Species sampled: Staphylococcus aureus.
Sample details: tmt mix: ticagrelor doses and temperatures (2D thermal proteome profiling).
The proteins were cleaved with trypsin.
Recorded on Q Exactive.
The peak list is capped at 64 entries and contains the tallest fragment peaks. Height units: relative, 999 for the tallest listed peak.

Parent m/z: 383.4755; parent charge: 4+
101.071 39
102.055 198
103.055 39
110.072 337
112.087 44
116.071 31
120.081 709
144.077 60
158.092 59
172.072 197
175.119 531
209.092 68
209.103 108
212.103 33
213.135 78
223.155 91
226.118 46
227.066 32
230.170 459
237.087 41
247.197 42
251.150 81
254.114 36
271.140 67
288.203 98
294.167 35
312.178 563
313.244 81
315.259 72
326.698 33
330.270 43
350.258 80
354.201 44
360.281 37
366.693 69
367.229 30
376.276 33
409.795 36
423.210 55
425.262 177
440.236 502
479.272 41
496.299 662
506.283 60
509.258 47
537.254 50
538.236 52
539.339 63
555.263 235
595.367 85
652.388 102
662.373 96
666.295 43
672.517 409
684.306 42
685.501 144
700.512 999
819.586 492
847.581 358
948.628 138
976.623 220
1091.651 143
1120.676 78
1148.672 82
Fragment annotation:
- y1 +R, 175.119
- y2 +H, 312.178
- y4 +GA, 440.236
- y5 +N[+0.9840], 555.263
- y6 +E, 684.306
- b2 +[+229.1629]-LK[+229.1629], 700.512
- b3 +F, 847.581
- b4 +E, 976.623
- b5 +N[+0.9840], 1091.651
- b6 +G, 1148.672
- y1-NH3, 158.092
- y2-H2O, 294.167
- y4-NH3, 423.210
- y5-NH3, 538.236
- y6-H2O, 666.295
- a1, 315.259
- a2, 672.517
- a3, 819.586
- a4, 948.628
- a6, 1120.676
- internal-AH, 209.103
- Imm-E, 102.055
- Imm-H, 110.072
- Imm-R-NH3, 112.087
- Imm-F, 120.081
- tag ion, 230.170
Peptide call: [+229.1629]-LK[+229.1629]FEN[+0.9840]GAHR
Match probability: 99%
Mods: a TMT 6/10/11-plex tag on the N-terminus, a TMT 6/10/11-plex tag on K2 and deamidation on N5
Elemental formula: C63[13C]8H113N17[15N]2O18
Calculated monoisotopic mass: 1529.8720 Da
Bond coverage: 7 of 8
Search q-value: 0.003
Protein: Peptide chain release factor 1 (prfA, P66018)
Protein's organism: Staphylococcus aureus
Neutral mass: 1529.873 Da
Residues the ladder does not order: L1-K2